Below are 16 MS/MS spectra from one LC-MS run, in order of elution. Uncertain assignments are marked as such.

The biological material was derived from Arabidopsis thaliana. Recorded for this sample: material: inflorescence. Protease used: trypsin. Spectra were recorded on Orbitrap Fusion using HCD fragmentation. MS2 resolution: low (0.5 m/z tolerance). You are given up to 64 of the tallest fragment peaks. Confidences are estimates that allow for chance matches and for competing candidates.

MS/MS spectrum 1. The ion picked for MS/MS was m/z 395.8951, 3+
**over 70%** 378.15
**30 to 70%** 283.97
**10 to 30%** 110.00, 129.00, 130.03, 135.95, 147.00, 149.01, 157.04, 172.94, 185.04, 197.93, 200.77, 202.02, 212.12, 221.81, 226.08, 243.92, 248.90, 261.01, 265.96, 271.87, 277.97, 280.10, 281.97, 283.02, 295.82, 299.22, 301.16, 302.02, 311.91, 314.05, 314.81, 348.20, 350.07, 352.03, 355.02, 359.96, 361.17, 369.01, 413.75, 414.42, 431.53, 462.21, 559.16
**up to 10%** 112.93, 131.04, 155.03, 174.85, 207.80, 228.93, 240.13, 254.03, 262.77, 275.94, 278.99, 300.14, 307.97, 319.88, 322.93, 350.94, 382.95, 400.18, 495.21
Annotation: 147.00 y1, 261.01 y2, 348.20 y3, 462.21 y4, 559.16 y5, 280.10 y5++, 185.04 b2, 400.18 b4
Leading candidate: ALQSLIPNSNK as its M+1 isotope
Estimated probability: 99%
Alternative assignments: -
Molecular formula: C51H89N15O17
Bonds covered: 7 of 10
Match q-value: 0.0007
Precursor neutral mass: 1184.663 Da (M+1 peak)

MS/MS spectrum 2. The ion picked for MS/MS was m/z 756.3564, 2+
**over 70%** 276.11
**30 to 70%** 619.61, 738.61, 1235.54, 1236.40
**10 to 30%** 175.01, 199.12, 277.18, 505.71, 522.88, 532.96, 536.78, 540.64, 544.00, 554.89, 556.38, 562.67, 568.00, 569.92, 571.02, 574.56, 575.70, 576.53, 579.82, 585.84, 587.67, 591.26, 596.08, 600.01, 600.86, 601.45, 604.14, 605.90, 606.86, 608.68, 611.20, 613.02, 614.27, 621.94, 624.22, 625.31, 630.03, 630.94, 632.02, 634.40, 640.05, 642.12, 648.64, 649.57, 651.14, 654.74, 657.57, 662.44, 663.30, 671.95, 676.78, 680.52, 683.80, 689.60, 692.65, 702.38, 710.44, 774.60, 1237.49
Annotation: no assignments
Leading candidate: no confident match
Precursor neutral mass: 1510.698 Da

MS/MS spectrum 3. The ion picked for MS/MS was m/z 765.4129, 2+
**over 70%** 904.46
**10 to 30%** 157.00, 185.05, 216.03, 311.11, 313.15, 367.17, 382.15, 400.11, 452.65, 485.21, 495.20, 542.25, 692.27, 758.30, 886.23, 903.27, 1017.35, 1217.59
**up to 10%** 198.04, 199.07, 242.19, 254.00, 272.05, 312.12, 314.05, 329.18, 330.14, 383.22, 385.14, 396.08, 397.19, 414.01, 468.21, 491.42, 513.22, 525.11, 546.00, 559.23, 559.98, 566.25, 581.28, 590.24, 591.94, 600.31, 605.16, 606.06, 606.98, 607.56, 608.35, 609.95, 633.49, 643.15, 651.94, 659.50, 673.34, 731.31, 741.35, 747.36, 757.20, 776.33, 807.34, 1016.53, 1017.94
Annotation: 605.16 y5, 692.27 y6, 807.34 y7, 904.46 y8, 452.65 y8++, 1017.35 y9, 1217.59 y11, 673.34 y12++, 185.05 b2, 313.15 b3, 400.11 b4, 513.22 b5, 382.15 b4-H2O, 495.20 b5-H2O, 608.35 b6-H2O, 157.00 a2, 485.21 a5
Leading candidate: ALQSLIPN[Deamidated]SNKTDK
Estimated probability: 90%
Alternative assignments: ALQSLIPNSN[Deamidated]KTDK (confidence 10%)
The site of the modification is ambiguous.
Molecular formula: C65H112N18O24
Bonds covered: 8 of 13
Precursor neutral mass: 1528.811 Da

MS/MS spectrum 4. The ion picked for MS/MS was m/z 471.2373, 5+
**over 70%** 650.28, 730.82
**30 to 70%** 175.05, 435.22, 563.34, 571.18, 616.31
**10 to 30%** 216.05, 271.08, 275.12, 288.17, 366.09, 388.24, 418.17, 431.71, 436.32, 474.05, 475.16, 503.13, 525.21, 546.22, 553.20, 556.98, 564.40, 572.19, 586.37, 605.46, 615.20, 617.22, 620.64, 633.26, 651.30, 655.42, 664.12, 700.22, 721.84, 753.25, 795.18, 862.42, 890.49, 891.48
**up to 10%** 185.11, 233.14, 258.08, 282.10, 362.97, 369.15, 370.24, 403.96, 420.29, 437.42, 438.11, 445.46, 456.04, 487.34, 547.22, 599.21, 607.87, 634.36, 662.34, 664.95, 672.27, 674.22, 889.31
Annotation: 175.05 y1, 288.17 y2, 435.22 y3, 563.34 y4, 650.28 y5, 366.09 b3, 503.13 b4, 616.31 b5, 753.25 b6, 586.37 b10++, 730.82 b13++, 271.08 y2-NH3, 418.17 y3-NH3, 546.22 y4-NH3, 633.26 y5-NH3, 599.21 b5-NH3, 862.42 a7, 436.32 y3 isotope, 547.22 y4-NH3 isotope, 564.40 y4 isotope, 651.30 y5 isotope
Leading candidate: IN[Deamidated]HHLHHPPSSSDEISQFLR
Estimated probability: 95%
Alternative assignments: -
Molecular formula: C103H154N32O32
Bonds covered: 11 of 19
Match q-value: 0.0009
Precursor neutral mass: 2351.150 Da

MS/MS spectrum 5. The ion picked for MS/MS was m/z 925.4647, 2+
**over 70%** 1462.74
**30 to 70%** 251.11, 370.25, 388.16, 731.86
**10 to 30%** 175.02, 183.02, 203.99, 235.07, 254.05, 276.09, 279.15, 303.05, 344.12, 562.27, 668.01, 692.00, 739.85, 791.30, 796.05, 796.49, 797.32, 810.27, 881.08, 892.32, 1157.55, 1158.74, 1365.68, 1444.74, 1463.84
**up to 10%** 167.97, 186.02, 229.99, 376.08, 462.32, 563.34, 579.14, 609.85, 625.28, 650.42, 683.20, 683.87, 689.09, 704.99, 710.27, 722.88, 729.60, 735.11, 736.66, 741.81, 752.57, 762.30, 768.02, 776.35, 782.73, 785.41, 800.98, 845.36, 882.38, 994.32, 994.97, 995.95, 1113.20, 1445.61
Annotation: 175.02 y1, 563.34 y4, 650.42 y5, 892.32 y7, 1365.68 y12, 1462.74 y13, 731.86 y13++, 251.11 b2, 388.16 b3, 370.25 b3-H2O, 1463.84 y13 isotope
Leading candidate: LHHPPSSSDEISQFLR
Estimated probability: 90%
Alternative assignments: -
Molecular formula: C81H124N24O26
Bonds covered: 7 of 15
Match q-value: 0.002
Precursor neutral mass: 1848.915 Da

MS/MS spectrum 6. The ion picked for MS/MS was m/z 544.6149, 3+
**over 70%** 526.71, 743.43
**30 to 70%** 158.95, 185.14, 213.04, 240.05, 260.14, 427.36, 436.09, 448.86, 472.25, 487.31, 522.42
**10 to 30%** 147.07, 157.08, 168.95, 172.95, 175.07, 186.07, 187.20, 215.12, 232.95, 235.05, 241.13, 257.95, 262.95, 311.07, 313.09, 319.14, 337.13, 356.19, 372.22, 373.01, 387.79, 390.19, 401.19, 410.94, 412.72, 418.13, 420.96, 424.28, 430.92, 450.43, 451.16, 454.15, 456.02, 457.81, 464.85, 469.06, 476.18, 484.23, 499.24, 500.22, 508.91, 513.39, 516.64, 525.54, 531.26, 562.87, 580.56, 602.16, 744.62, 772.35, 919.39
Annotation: 147.07 y1, 260.14 y2, 472.25 y4, 772.35 y7, 919.39 y8, 215.12 b2, 401.19 b4, 430.92 b8++, 743.43 b14++, 187.20 a2, 516.64 y9++ or b10++
Leading candidate: ITGEQALFDGQPDLK
Estimated probability: 90%
Alternative assignments: -
Molecular formula: C72H114N18O25
Bonds covered: 7 of 14
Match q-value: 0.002
Precursor neutral mass: 1630.823 Da

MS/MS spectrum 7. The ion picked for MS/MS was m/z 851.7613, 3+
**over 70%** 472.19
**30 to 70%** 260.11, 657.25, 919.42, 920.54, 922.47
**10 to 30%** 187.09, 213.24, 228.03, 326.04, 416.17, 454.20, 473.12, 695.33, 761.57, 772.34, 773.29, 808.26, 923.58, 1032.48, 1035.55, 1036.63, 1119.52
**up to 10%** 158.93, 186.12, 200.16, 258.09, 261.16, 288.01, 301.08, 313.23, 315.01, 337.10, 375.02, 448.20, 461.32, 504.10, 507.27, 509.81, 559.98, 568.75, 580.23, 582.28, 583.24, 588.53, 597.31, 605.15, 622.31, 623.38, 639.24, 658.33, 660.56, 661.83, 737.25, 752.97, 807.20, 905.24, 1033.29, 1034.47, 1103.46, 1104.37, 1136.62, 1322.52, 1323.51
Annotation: 260.11 y2, 375.02 y3, 472.19 y4, 657.25 y6, 772.34 y7, 919.42 y8, 1032.48 y9, 1103.46 y10, 228.03 b2, 622.31 b6, 737.25 b7, 808.26 b8, 922.47 b9, 1035.55 b10, 1136.62 b11, 568.75 b11++, 597.31 b12++, 1322.52 b13, 661.83 b13++, 761.57 b15++, 454.20 y4-H2O, 582.28 y5-H2O, 639.24 y6-H2O, 605.15 b6-NH3, 1119.52 b11-NH3, 200.16 a2, 313.23 a3, 507.27 a5, 473.12 y4 isotope, 658.33 y6 isotope, 923.58 b9 isotope, 1033.29 y9 isotope, 1036.63 b10 isotope, 1323.51 b13 isotope
Leading candidate: LNIGHSN[Deamidated]ANITGEQALFDGQPDLK
Estimated probability: 70%
Alternative assignments: LN[Deamidated]IGHSNANITGEQALFDGQPDLK (confidence 10%); LNIGHSNAN[Deamidated]ITGEQALFDGQPDLK (confidence 10%)
The site of the modification is ambiguous.
Precursor neutral mass: 2552.262 Da

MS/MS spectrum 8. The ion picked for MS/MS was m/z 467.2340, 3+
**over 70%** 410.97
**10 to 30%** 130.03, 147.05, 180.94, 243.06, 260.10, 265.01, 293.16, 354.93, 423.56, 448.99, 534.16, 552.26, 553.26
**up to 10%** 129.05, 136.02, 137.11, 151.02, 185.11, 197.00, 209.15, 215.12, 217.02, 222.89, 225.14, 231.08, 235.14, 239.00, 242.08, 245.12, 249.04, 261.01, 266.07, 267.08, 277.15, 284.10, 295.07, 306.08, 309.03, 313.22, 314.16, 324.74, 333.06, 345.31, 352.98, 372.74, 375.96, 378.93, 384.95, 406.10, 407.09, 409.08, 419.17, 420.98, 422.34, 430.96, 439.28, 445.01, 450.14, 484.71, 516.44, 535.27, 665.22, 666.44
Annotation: 147.05 y1, 260.10 y2, 552.26 y4, 306.08 b3, 419.17 b4, 534.16 b5, 129.05 y1-H2O, 130.03 y1-NH3, 136.02 imm. Y
Leading candidate: ASM[Oxidation]LDEAIEYLK as its M+1 isotope
Estimated probability: 99%
Alternative assignments: -
Molecular formula: C61H99N13O22S
Bonds covered: 6 of 11
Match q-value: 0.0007
Precursor neutral mass: 1398.680 Da (M+1 peak)

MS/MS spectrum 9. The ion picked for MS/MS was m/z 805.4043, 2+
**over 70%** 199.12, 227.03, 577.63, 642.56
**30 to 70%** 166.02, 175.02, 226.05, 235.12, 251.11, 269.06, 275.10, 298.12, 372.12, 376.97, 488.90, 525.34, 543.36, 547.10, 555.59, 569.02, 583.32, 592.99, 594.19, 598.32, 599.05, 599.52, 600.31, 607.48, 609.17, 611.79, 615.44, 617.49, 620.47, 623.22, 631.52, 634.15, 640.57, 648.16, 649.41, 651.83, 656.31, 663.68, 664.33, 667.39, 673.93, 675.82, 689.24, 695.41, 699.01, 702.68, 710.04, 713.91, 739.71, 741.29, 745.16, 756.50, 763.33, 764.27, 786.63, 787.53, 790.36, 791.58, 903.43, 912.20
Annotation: 376.97 y3, 547.10 y5, 790.36 y7, 903.43 y8, 227.03 b2, 298.12 b3, 543.36 b5, 199.12 a2
Leading candidate: LLAMNYINEGLDDK as its M+1 isotope
Estimated probability: 99%
Alternative assignments: -
Molecular formula: C70H113N17O24S
Bonds covered: 7 of 13
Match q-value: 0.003
Precursor neutral mass: 1608.794 Da (M+1 peak)

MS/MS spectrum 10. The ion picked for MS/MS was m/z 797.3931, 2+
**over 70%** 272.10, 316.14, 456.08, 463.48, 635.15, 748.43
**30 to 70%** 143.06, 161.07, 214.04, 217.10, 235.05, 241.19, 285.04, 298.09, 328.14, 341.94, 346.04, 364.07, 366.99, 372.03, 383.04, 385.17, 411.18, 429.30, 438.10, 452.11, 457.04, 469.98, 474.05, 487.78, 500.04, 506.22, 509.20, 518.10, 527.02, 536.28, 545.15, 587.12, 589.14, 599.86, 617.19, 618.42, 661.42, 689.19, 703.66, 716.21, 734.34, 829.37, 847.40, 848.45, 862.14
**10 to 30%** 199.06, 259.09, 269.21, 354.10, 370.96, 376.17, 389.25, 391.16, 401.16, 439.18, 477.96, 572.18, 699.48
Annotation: 161.07 y2, 376.17 y5, 272.10 b3, 506.22 b5, 635.15 b6, 734.34 b7, 847.40 b8, 143.06 y2-H2O, 401.16 b4-H2O, 617.19 b6-H2O, 829.37 b8-H2O, 391.16 a4
Leading candidate: VGDFSEVLIGGGSGSAAA
Estimated probability: 90%
Alternative assignments: -
Molecular formula: C68H108N18O26
Bonds covered: 7 of 17
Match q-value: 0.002
Precursor neutral mass: 1592.772 Da

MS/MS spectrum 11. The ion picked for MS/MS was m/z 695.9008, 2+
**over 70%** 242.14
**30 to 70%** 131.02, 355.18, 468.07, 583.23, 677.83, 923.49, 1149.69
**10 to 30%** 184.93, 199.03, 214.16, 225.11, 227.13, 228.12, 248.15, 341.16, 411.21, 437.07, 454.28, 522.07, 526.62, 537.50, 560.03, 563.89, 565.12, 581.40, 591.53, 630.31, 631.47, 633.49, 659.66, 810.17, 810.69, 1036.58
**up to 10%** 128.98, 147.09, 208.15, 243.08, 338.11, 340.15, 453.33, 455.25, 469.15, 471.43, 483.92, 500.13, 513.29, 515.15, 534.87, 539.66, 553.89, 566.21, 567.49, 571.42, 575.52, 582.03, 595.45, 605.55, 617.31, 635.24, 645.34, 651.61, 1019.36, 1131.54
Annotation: 147.09 y1, 248.15 y2, 411.21 y3, 468.07 y4, 583.23 y5, 923.49 y8, 1036.58 y9, 1149.69 y10, 575.52 y10++, 242.14 b2, 355.18 b3, 581.40 b5, 1131.54 y10-H2O, 225.11 b2-NH3, 338.11 b3-NH3, 214.16 a2, 469.15 y4 isotope
Leading candidate: IQILINLN[Deamidated]GYTK
Estimated probability: 90%
Alternative assignments: -
Molecular formula: C64H107N15O19
Bonds covered: 9 of 11
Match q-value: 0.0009
Precursor neutral mass: 1389.787 Da

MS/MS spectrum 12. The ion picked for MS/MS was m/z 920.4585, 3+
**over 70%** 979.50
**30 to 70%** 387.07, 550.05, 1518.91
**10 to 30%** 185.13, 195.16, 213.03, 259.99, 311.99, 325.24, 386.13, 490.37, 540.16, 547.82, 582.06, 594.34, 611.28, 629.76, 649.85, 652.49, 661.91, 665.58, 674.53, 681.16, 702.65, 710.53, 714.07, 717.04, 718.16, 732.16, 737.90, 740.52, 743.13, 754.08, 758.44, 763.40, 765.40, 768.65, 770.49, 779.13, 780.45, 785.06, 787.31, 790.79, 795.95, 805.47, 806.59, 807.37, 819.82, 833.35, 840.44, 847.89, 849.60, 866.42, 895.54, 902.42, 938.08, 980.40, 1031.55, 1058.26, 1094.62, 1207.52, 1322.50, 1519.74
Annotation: 386.13 y3, 611.28 y5, 979.50 y9, 490.37 y9++, 1094.62 y10, 547.82 y10++, 1207.52 y11, 1322.50 y12, 661.91 y12++, 1518.91 y14, 1031.55 y19++, 833.35 b14++, 594.34 y5-NH3, 387.07 b3-H2O, 681.16 b5-H2O, 540.16 a4, 550.05 b4-H2O or y15+++, 710.53 y6 or b12-H2O++, 980.40 y9 isotope, 1519.74 y14 isotope
Leading candidate: EM[Oxidation]QYMIAVMQPVDIDPATVPKPNR
Estimated probability: 85%
Alternative assignments: something else (confidence 15%)
Molecular formula: C120H195N31O37S3
Bonds covered: 8 of 23
Precursor neutral mass: 2758.354 Da

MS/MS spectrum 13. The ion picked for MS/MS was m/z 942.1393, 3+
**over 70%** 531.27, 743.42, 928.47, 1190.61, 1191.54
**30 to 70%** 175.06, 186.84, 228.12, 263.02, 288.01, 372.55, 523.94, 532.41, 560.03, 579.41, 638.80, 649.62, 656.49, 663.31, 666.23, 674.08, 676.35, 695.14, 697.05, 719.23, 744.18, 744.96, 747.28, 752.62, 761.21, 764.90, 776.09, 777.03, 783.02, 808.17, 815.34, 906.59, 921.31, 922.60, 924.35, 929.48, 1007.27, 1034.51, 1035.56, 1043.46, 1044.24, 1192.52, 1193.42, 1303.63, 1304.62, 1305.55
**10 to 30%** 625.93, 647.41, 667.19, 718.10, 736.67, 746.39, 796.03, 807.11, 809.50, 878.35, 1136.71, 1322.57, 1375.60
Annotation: 175.06 y1, 531.27 y4, 743.42 y6, 928.47 y8, 1043.46 y9, 1190.61 y10, 1303.63 y11, 809.50 y22+++, 228.12 b2, 1034.51 b10, 761.21 b15++, 929.48 y8 isotope
Leading candidate: LNIGHSNANITGEQALFDGQPDLKDR as its M+1 isotope
Estimated probability: 65%
Alternative assignments: LNIGHSN[Deamidated]ANITGEQALFDGQPDLKDR (confidence 10%); LNIGHSNAN[Deamidated]ITGEQALFDGQPDLKDR (confidence 10%); something else (confidence 15%)
Precursor neutral mass: 2823.396 Da (M+1 peak)

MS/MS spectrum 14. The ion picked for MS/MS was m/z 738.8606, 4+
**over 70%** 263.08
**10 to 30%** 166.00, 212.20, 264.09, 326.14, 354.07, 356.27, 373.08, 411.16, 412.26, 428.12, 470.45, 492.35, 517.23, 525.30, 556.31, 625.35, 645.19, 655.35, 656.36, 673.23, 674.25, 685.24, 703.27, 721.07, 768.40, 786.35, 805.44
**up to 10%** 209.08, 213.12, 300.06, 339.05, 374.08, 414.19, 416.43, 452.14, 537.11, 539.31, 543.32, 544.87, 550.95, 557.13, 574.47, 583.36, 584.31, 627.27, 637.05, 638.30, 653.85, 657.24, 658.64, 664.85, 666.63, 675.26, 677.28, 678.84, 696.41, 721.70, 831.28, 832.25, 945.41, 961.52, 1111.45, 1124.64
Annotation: 411.16 y3, 1111.45 y9, 556.31 y9++, 786.35 y13++, 945.41 b8
Leading candidate: ISPDFFTHSVSYFIEAPLTHHDYTK
Estimated probability: 30%
Alternative assignments: something else (confidence 70%)
Precursor neutral mass: 2951.413 Da

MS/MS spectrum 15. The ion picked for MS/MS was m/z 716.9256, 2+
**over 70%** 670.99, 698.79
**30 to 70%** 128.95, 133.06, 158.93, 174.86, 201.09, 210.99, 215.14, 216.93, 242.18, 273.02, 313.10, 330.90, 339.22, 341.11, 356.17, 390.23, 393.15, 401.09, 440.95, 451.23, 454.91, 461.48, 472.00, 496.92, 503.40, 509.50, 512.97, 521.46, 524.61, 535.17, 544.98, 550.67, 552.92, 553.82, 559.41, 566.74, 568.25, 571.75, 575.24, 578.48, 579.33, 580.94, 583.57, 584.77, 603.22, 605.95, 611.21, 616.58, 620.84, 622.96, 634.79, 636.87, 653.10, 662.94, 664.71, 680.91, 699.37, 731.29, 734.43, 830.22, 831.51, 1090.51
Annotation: 390.23 y3, 503.40 y4, 731.29 y6, 830.22 y7, 1090.51 y9, 653.10 y11++, 128.95 b2, 242.18 b3, 603.22 b6
Leading candidate: AGLTFLVDLIKN[Deamidated]K
Estimated probability: 25%
Alternative assignments: something else (confidence 75%)
Precursor neutral mass: 1431.837 Da

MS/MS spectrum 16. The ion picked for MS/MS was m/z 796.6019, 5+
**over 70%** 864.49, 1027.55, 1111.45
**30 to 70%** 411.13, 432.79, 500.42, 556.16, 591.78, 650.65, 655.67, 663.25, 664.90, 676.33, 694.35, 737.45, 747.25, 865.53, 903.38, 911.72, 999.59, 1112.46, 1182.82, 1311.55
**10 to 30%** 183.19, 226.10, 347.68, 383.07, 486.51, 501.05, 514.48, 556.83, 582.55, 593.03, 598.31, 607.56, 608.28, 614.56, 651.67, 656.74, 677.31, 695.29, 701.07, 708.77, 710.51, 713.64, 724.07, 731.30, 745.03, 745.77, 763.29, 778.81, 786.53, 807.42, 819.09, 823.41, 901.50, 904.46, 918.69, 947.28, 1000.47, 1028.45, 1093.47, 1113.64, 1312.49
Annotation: 411.13 y3, 663.25 y5, 901.50 y7, 1111.45 y9, 591.78 y10++, 1311.55 y11, 786.53 y13++, 947.28 y24+++, 383.07 b3, 694.35 b6, 347.68 b6++, 807.42 b7, 864.49 b8, 432.79 b8++, 1027.55 b9, 514.48 b9++, 614.56 b11++, 1093.47 y9-H2O, 676.33 b6-H2O, 695.29 b6 isotope, 865.53 b8 isotope, 1028.45 b9 isotope, 1112.46 y9 isotope, 1312.49 y11 isotope
Leading candidate: PERPITIGYISPDFFTHSVSYFIEAPLTHHDYTK
Estimated probability: 90%
Alternative assignments: -
Molecular formula: C187H268N44O53
Bonds covered: 14 of 33
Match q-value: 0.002
Precursor neutral mass: 3977.973 Da